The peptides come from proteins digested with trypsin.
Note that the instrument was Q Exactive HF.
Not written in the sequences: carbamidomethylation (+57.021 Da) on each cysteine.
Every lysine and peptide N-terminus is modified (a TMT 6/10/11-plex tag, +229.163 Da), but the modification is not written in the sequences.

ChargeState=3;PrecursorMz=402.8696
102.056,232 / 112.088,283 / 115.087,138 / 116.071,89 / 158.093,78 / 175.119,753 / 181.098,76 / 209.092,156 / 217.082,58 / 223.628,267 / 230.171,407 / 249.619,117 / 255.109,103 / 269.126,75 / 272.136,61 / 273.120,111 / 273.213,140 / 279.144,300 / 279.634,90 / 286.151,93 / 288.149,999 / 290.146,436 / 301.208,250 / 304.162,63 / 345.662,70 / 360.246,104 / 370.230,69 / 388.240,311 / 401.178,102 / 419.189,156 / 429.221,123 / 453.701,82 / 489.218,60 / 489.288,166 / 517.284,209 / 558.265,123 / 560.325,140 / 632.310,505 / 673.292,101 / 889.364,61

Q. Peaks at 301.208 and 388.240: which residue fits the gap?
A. The gap amounts to 87.032; the matching residue is serine (S) at residue mass 87.032.

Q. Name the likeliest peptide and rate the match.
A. {"ASEDERDR": 0.99}

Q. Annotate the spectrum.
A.
175.119  y1
290.146  y2
223.628  y3 2+
288.149  y4 2+
345.662  y5 2+
453.701  y7 2+
301.208  b1
388.240  b2
517.284  b3
632.310  b4
158.093  y1-NH3
272.136  y2-H2O
273.120  y2-NH3
429.221  y3-NH3
558.265  y4-NH3
279.144  y4-H2O 2+
279.634  y4-NH3 2+
673.292  y5-NH3
401.178  y6-H2O 2+
889.364  y7-NH3
370.230  b2-H2O
273.213  a1
360.246  a2
489.288  a3
217.082  internal-SE
286.151  internal-ER
102.056  imm(E)
112.088  imm(R-NH3)
230.171  intact tag